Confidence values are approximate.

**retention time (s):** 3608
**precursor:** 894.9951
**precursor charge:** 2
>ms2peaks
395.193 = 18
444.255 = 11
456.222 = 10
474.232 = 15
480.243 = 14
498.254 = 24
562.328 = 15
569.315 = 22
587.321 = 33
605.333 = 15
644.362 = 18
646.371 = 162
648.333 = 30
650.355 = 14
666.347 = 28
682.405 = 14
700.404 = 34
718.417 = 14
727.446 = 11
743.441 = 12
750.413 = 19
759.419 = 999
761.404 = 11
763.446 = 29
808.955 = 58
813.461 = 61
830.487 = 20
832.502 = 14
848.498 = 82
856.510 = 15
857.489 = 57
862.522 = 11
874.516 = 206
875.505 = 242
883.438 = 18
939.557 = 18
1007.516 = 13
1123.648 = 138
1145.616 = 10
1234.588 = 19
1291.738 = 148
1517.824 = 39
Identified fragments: 395.193 (PEPA internal); 444.255 (y4); 480.243 (b5-H2O); 498.254 (b5); 562.328 (y11++); 644.362 (y6); 646.371 (y13++); 648.333 (b7-H2O); 666.347 (b7); 743.441 (y7); 750.413 (y15-H2O++); 759.419 (y15++); 808.955 (y16++); 939.557 (y9); 1123.648 (y11); 1145.616 (b12); 1291.738 (y13); 1517.824 (b16)
Assignment: ATVPEPAPSPVVTVTAPR [very strong, 99%]
Modified residues: none | Error: -1.4 ppm | Cleavages seen: 9 of 17 | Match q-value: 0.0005

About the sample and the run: Sample details: organism: acid mine drainage microbial community; material: biofilm; time: time point 0; setting: laboratory bioreactor, 40 °C, aerobic. Digestion was done with trypsin. Tandem mass spectra were obtained on LTQ Orbitrap Velos by means of CID fragmentation.